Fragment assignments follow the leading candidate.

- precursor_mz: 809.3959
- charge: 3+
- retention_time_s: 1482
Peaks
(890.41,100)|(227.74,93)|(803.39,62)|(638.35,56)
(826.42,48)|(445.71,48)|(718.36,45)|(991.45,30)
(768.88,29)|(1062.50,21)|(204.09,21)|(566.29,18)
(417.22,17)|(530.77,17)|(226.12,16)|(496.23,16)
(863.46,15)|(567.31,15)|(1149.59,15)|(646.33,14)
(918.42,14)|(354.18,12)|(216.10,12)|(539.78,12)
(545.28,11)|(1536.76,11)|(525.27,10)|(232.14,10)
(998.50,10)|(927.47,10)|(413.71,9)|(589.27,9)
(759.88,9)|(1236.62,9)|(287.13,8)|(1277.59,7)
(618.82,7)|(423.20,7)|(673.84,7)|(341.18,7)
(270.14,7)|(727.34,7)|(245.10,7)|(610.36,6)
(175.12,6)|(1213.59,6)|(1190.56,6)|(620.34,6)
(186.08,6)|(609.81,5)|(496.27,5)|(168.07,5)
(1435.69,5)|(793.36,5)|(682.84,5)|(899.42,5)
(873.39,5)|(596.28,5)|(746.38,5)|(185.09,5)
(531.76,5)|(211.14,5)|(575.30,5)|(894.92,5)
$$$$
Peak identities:
- y1, 175.12
- y2, 232.14
- y4, 417.22
- y5, 545.28
- y6, 646.33
- y7, 793.36
- y8, 890.41
- y8(2+), 445.71
- y9, 991.45
- y10, 1062.50
- y10(2+), 531.76
- y11, 1190.56
- y12, 1277.59
- y17(2+), 894.92
- b2, 211.14
- b6, 567.31
- b7, 638.35
- b9, 863.46
- b12, 1149.59
- b13, 1236.62
- b16, 1536.76
- y8-CH4SO, 826.42
- y8-NH3, 873.39
- y8-CH4SO(2+), 413.71
- y9-CH4SO, 927.47
- y10-CH4SO, 998.50
- b7-H2O, 620.34
- a7, 610.36
- p-H2O(3+), 803.39
- p(2+), 1213.59
- int. PS, 185.09
- int. QS, 216.10
- int. PQ, 226.12
- int. PM(+15.99), 245.10
- int. PTA, 270.14
- int. QSA, 287.13
- int. PTAA, 341.18
- int. PQQ, 354.18
- int. PSPTAA, 525.27
- int. PTAAPQ, 566.29
First choice: LPSPTAAPQQSASQATPM(+15.99)TQGQGR (confidence 0.98)
Modifications: oxidation on M18
Molecular formula: C99H164N32O37S
Intensity explained: 66%
Bond coverage: 15 of 23

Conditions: Cleavage enzyme: trypsin. Precursors were fragmented using HCD.